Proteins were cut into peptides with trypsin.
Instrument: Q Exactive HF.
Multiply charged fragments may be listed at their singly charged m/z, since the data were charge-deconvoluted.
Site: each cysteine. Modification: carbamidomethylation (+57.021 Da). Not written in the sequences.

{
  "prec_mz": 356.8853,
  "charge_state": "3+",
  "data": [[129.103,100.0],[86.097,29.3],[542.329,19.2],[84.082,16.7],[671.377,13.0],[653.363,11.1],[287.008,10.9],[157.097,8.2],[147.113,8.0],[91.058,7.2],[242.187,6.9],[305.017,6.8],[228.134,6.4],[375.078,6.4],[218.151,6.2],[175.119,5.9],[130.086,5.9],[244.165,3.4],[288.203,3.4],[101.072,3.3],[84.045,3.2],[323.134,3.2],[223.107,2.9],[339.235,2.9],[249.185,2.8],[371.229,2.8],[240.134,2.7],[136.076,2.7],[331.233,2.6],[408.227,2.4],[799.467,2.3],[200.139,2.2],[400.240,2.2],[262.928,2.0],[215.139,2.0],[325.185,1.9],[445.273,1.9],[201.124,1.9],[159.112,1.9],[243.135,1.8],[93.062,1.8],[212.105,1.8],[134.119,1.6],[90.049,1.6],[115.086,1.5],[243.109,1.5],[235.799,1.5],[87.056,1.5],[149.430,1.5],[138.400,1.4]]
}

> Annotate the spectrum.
[(129.103, "a2"), (86.097, "L/I immonium"), (542.329, "y5"), (84.082, "K-NH3 immonium"), (671.377, "y6"), (653.363, "y6-H2O"), (157.097, "b2"), (147.113, "y1"), (242.187, "a3"), (228.134, "internal NL"), (218.151, "y2"), (130.086, "y1-NH3"), (84.045, "E-H2O immonium"), (371.229, "internal LKE"), (331.233, "y3"), (799.467, "y7"), (200.139, "y2-H2O"), (400.240, "y7++"), (325.185, "internal PNL"), (445.273, "y4"), (201.124, "y2-NH3"), (212.105, "internal PN"), (87.056, "N immonium")]

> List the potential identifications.
GVLKEPNLAK 0.99

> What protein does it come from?
Peptidase C14 caspase domain-containing protein (BJF96_g2240, A0AA45APS4), residues 363 to 372 (not unique: other genes encoding it, 1).

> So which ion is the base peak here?
The annotation at m/z 129.103 is a2, which stands for the first 2 residues (GV), charge 1+, minus CO.

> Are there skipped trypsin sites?
The missed-cleavage count is 1, with no cut after K4.